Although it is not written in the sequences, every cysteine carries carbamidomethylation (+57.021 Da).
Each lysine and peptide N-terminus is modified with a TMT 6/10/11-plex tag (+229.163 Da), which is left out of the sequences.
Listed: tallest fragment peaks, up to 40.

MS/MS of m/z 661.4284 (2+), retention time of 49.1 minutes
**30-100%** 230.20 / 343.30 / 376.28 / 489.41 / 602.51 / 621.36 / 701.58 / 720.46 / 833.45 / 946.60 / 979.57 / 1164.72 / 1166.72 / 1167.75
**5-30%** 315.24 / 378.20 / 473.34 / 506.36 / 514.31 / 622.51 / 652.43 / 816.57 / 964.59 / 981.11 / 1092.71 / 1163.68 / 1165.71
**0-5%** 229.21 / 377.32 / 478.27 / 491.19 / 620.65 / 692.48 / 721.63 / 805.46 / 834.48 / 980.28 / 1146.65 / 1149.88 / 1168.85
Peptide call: LYDVLIK
Certainty: near certain
Mods: only the fixed ones | Molecular formula: C58[13C]8H110N10[15N]2O15 | Share of listed intensity explained: 65% | Bond coverage: 6 of 6 | Observed mass: 1320.842 Da | Stretches of unproven order: none
Peak annotations:
| m/z | ion |
|---|---|
| 315.24 | a1 |
| 343.30 | b1 |
| 376.28 | y1 |
| 377.32 | y1 iso1 |
| 478.27 | a2 |
| 489.41 | y2 |
| 506.36 | b2 |
| 602.51 | y3 |
| 621.36 | b3 |
| 622.51 | b3 iso1 |
| 652.43 | precursor-18(2+) |
| 692.48 | a4 |
| 701.58 | y4 |
| 720.46 | b4 |
| 721.63 | b4 iso1 |
| 805.46 | a5 |
| 816.57 | y5 |
| 833.45 | b5 |
| 834.48 | b5 iso1 |
| 946.60 | b6 |
| 979.57 | y6 |

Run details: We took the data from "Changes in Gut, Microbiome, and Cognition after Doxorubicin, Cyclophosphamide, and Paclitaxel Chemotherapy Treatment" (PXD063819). Sample from Mus musculus. Proteolysis was carried out with trypsin. Spectra were acquired on Orbitrap Eclipse. Expect fragment mass errors of up to 0.5 m/z.